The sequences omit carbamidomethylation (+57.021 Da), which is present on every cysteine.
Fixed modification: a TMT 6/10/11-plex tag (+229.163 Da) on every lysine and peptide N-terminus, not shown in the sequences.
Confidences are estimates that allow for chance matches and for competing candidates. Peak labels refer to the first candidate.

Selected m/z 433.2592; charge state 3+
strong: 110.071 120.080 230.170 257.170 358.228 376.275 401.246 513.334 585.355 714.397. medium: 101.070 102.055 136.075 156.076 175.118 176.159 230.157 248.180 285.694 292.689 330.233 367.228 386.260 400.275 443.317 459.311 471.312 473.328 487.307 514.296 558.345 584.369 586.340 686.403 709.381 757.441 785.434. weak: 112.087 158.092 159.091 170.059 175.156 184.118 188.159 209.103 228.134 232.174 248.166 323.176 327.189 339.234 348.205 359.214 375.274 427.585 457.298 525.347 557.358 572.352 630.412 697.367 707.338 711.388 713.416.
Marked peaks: y1+ +K = 376.275 | y2+ +H = 513.334 | y2++ = 257.170 | y3+ +A = 584.369 | y3++ = 292.689 | y4+ +E = 713.416 | b1+ +Q = 358.228 | b2+ +L = 471.312 | b3+ +N = 585.355 | b4+ +E = 714.397 | b5+ +A = 785.434 | y4-H2O++ = 348.205 | b4-NH3+ = 697.367 | a1+ = 330.233 | a2+ = 443.317 | a3+ = 557.358 | a4+ = 686.403 | a5+ = 757.441 | precursor-NH3+++ = 427.585 | AH internal = 209.103 | LN internal = 228.134 | imm. Q = 101.070 | imm. E = 102.055 | imm. H = 110.071 | cleaved tag = 230.170
Suggested sequence: QLNEAHK
Posterior probability: 99%
PTMs: only the fixed ones
Molecular formula: C51[13C]8H98N14[15N]2O16
Explained intensity: 67%
Source protein: Importin N-terminal domain-containing protein (IPO7, A0ABI7Y290)
Position in protein: 25-31
Protein's organism: Felis catus
Order not fixed by the main ion series: none

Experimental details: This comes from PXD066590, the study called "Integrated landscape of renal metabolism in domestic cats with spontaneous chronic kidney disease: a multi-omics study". Organism(s): Felis catus. Sample conditions: material: kidney cortex. Enzymatic digestion was performed using trypsin. The mass spectrometer was Orbitrap Fusion Lumos.